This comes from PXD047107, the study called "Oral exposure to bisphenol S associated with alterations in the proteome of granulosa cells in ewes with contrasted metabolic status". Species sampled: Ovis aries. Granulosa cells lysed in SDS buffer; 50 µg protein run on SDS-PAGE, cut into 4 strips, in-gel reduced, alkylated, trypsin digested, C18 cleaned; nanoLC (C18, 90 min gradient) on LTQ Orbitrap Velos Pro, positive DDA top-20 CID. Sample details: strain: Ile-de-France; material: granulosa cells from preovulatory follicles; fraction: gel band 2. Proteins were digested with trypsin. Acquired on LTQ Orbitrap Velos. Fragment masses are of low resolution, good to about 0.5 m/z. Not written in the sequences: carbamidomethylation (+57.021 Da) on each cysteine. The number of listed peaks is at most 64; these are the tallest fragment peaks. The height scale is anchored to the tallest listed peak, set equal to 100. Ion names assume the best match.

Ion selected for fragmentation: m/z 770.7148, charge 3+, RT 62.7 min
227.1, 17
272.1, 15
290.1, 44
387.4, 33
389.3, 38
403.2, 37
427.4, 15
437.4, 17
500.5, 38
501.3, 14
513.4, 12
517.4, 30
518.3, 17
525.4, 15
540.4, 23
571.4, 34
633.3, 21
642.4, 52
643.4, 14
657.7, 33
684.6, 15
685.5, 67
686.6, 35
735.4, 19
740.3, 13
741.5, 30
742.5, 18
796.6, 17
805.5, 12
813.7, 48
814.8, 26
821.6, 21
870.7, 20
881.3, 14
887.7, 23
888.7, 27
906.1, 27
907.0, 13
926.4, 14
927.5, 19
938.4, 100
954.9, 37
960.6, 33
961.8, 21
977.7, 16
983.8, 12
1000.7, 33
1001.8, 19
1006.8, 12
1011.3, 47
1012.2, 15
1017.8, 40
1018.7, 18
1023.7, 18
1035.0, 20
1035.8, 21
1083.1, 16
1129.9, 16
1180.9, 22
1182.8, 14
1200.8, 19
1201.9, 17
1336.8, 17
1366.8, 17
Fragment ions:
| m/z | ion |
|---|---|
| 272.1 | b2-18 |
| 290.1 | b2 |
| 387.4 | y3 |
| 403.2 | b3 |
| 500.5 | y4 |
| 501.3 | y4+i |
| 571.4 | y5 |
| 642.4 | b16(3+) |
| 685.5 | y6 |
| 686.6 | y6+i |
| 796.6 | y7-17 |
| 813.7 | y7 or b13(2+) |
| 870.7 | b14(2+) |
| 881.3 | y15(2+) |
| 906.1 | b15(2+) |
| 927.5 | b7-17 |
| 954.9 | y16(2+) |
| 960.6 | y8 |
| 961.8 | y8+i |
| 1011.3 | y17(2+) |
| 1017.8 | y9 |
| 1018.7 | y9+i |
| 1180.9 | y10 |
| 1366.8 | y12 |
Call: CELFEKHGEYGFQNALIVR (99%)
Mods: only the fixed ones | Formula: C104H156N28O30S | Precursor error: -1.6 ppm | Matched intensity: 47% | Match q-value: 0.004 | Termini: one end was not made by the enzyme